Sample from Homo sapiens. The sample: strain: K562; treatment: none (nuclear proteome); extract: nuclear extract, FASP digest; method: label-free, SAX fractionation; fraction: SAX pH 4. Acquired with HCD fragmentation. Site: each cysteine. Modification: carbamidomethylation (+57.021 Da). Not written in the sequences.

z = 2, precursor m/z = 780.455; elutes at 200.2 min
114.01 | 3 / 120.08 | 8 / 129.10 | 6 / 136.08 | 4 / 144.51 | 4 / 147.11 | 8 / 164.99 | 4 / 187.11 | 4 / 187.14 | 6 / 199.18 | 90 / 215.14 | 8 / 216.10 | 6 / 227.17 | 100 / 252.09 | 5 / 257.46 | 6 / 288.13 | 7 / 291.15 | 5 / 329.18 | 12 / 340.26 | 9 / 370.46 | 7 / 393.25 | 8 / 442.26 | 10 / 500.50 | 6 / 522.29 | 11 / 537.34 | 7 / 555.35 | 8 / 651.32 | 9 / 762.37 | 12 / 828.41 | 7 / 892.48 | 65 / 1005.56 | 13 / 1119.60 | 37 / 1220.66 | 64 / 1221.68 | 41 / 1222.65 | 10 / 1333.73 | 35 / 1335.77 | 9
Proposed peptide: ILLTNLLQEEFVK
How sure: very strong
PTMs: none
Explained intensity: 81%
Backbone bonds with an ion: 9 of 12
Species: Homo sapiens
Assignments:
m/z 120.08: immonium F
m/z 129.10: y(1)-H2O
m/z 147.11: y(1)
m/z 187.14: internal-LT-CO
m/z 199.18: a(2)
m/z 215.14: internal-LT
m/z 216.10: internal-TN
m/z 227.17: b(2)
m/z 329.18: internal-LTN
m/z 340.26: b(3)
m/z 393.25: y(3)
m/z 442.26: internal-LLTN
m/z 522.29: y(4)
m/z 537.34: b(5)-H2O
m/z 555.35: b(5)
m/z 651.32: y(5)
m/z 762.37: y(6)-NH3
m/z 892.48: y(7)
m/z 1005.56: y(8)
m/z 1119.60: y(9)
m/z 1220.66: y(10)
m/z 1333.73: y(11)